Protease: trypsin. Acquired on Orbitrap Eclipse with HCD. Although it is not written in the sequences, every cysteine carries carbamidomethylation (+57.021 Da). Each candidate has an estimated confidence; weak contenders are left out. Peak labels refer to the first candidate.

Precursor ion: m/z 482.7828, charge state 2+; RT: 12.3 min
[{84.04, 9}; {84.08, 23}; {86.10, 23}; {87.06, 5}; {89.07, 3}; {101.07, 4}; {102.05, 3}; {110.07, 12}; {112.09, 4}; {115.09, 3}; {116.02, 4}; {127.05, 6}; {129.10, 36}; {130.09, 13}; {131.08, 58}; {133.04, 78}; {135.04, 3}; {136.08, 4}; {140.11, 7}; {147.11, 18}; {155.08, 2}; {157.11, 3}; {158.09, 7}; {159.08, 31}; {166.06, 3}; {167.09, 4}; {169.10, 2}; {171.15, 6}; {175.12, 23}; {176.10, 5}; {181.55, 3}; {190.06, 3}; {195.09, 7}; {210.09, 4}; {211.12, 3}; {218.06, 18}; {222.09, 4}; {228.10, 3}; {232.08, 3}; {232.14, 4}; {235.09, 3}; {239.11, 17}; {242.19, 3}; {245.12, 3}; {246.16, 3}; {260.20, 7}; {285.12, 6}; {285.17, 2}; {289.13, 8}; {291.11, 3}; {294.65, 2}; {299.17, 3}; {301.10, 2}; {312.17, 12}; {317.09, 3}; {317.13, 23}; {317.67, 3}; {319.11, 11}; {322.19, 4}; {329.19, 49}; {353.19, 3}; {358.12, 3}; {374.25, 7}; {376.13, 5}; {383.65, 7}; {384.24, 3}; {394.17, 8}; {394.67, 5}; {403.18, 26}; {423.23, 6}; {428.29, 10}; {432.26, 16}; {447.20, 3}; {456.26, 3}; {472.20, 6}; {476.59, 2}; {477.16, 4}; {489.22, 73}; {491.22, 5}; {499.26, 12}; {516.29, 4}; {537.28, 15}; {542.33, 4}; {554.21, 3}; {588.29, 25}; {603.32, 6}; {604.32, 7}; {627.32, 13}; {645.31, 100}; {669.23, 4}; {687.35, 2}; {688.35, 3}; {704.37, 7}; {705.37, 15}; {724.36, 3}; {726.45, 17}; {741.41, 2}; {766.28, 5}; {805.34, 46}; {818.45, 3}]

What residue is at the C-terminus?
That is lysine (K).

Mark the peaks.
y1 = 147.11, y2 = 260.20, y4 = 428.29, y5 = 542.33, y6 = 726.45, y7++ = 432.26, b2 = 239.11, b3 = 423.23, b4 = 537.28, b5++ = 317.67, b6 = 705.37, b6++ = 353.19, b7 = 818.45, y1-H2O = 129.10, y1-NH3 = 130.09, y2-H2O = 242.19, b6-NH3 = 688.35, a2 = 211.12, immonium K-NH3 = 84.08, immonium L/I = 86.10, immonium N = 87.06, immonium H = 110.07

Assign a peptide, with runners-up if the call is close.
THK(+56.03)NPALK (confidence 0.90)

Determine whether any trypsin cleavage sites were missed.
None were missed.

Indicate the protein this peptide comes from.
Adenylyl cyclase-associated protein 1 (CAP1, Q01518, Homo sapiens), residues 280 to 287.

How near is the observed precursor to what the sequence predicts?
Calc. m/z 482.7824, error +0.9 ppm.

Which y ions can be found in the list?
y1, y2, y4, y5, y6 and y7.